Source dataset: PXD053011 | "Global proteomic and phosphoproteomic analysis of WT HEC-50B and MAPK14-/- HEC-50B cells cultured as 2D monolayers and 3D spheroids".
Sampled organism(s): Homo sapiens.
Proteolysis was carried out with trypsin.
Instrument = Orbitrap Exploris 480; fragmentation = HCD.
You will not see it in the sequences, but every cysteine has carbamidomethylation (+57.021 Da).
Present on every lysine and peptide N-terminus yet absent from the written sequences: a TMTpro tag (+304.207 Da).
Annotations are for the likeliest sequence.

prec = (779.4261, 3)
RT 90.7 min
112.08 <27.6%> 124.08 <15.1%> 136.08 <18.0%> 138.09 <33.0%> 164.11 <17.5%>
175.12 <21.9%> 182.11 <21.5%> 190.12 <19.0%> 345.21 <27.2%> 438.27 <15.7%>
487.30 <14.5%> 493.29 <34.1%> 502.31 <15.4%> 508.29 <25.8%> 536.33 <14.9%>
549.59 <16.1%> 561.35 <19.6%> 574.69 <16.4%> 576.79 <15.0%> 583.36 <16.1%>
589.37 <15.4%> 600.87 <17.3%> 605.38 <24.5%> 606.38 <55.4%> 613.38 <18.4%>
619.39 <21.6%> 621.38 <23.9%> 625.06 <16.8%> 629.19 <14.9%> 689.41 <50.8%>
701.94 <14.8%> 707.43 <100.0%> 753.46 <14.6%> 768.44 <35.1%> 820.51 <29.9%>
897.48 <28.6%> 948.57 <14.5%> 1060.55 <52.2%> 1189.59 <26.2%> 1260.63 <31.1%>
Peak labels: {"imm(Y)": 136.08, "y1": 175.12, "b2": 493.29, "y4": 508.29, "b3": 606.38, "y5": 621.38, "b4-H2O": 689.41, "b4": 707.43, "y6": 768.44, "b5": 820.51, "y7": 897.48, "b6": 948.57, "y8": 1060.55, "y9": 1189.59, "y10": 1260.63}
Proposed peptide: STITLQQAEYEFLSFVR
Match probability: 90%
Explained intensity: 54% | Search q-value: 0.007 | Source protein: Oligoribonuclease, mitochondrial (REXO2, Q9Y3B8) | Protein's organism: Homo sapiens | Observed mass: 2335.256 Da